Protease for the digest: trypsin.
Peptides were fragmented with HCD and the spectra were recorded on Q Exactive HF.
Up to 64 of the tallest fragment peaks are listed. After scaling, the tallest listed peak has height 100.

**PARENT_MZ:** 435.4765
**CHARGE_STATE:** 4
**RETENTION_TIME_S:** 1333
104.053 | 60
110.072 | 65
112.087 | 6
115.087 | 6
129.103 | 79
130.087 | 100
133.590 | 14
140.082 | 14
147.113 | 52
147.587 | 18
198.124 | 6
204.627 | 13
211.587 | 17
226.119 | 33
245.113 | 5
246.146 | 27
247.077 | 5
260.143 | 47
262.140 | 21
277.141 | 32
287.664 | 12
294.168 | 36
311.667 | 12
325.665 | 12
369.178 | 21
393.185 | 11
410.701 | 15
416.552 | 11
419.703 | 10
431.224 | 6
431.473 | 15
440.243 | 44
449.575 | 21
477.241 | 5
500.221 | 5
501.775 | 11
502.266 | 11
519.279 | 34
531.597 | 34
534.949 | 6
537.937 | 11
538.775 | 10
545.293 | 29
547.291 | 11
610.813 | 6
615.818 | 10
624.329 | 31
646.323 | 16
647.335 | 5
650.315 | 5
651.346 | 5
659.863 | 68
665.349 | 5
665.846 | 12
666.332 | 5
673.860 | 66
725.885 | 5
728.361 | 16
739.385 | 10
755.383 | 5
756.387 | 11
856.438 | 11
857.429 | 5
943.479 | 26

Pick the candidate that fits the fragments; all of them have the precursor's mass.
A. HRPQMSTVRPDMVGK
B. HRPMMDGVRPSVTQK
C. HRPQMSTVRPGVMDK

C fits best. Ion types: b and y; matched: 15 for A, 4 for B and 22 for C.

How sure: 99%
Assignments: y1 at 147.113, y2 at 262.140, y3 at 393.185, y6 at 646.323, y9(2+) at 501.775, y10(2+) at 545.293, y11(2+) at 610.813, b2 at 294.168, b2(2+) at 147.587, b4 at 519.279, b4(2+) at 260.143, b5 at 650.315, b5(2+) at 325.665, b6(2+) at 369.178, b7(2+) at 419.703, b9(2+) at 547.291, b11(2+) at 624.329, b11(3+) at 416.552, b12(2+) at 673.860, b12(3+) at 449.575, b13(2+) at 739.385, b14(3+) at 531.597, y1-H2O at 129.103, y1-NH3 at 130.087, y2-NH3 at 245.113, y12-NH3(2+) at 666.332, b2-NH3 at 277.141, b7-H2O(2+) at 410.701, b9-NH3(2+) at 538.775, b11-NH3(2+) at 615.818, b12-NH3(2+) at 665.349, parent-NH3(4+) at 431.224, int(PQ-CO) at 198.124, int(PQ) at 226.119, int(MD) at 247.077, int(PGVMD) at 500.221, Imm-M at 104.053, Imm-H at 110.072, Imm-R-NH3 at 112.087